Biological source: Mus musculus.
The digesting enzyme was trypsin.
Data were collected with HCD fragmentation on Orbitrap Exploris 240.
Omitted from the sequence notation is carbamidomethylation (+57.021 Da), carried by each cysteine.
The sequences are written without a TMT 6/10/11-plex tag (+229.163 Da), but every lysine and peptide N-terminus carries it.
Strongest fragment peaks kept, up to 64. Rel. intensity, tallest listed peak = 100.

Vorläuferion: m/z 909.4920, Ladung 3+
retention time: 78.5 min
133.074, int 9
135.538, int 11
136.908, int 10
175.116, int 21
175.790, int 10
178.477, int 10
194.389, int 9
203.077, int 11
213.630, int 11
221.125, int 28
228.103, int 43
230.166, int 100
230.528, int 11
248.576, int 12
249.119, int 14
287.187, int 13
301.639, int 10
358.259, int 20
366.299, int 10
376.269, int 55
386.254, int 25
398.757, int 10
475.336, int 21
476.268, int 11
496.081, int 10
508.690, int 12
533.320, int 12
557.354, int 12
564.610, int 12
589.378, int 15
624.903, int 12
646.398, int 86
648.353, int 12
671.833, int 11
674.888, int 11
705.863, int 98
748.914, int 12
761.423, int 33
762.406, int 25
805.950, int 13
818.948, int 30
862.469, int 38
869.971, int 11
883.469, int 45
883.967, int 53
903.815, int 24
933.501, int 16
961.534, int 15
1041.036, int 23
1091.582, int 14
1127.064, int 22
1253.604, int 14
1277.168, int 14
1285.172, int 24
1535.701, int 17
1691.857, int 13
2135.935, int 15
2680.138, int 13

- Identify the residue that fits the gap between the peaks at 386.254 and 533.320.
  The separation is 147.066, consistent with phenylalanine (F) at residue mass 147.068.

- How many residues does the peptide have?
  It has 19 residues.

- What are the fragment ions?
  230.166 is intact tag | 705.863 is b9 2+ | 646.398 is y4 | 376.269 is y1 | 883.967 is b12 2+ isotope | 883.469 is b12 2+ | 862.469 is y6 | 761.423 is y5 | 818.948 is b11 2+ | 386.254 is b2 | 762.406 is b10 2+ | 903.815 is p-NH3 3+ | 1041.036 is b15 2+ | 475.336 is y2 | 358.259 is a2 | 589.378 is y3 | 961.534 is y7 | 287.187 is b1 | 533.320 is b3 | 648.353 is b8 2+

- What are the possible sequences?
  {"GVFSTCKGDLLEVTDGNVK": "very strong"}

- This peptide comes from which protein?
  N-alpha-acetyltransferase 25, NatB auxiliary subunit (Naa25, Q8BWZ3), residues 814 to 832.

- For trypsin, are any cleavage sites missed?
  The sequence shows 1: after K7.